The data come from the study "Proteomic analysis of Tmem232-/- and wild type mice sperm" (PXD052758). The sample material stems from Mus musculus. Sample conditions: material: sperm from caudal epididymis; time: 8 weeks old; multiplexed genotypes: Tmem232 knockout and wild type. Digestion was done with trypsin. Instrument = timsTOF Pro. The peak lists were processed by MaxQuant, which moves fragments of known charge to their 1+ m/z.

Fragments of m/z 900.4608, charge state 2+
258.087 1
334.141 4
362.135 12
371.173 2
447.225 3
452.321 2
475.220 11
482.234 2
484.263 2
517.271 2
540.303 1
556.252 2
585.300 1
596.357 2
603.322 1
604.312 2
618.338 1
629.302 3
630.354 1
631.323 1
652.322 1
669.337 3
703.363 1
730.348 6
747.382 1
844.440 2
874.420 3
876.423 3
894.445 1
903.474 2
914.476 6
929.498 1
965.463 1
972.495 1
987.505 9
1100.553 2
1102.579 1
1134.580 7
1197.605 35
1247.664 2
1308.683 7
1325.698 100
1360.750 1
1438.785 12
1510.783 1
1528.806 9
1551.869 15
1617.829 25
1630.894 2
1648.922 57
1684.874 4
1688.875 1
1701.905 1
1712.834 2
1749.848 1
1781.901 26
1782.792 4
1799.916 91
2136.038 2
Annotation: 482.234 y4 | 629.302 y5 | 730.348 y6 | 914.476 y8 | 1100.553 y9 | 1197.605 y10 | 1325.698 y11 | 1438.785 y12 | 1551.869 y13 | 1648.922 y14 | 362.135 b3 | 475.220 b4 | 603.322 b5 | 703.363 b12(2+) | 1308.683 y11-NH3 | 1630.894 y14-H2O | 585.300 b5-H2O | 334.141 a3 | 447.225 a4 | 1799.916 prec | 452.321 int. PLLK
ID: C[+47.9847]PLLKPWALTFSYGR, 0.90
Modified residues: trioxidation on C1 | Formula: C84H126N20O22S | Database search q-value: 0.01 | Order not shown by the fragments: A8-L9, Y13-R15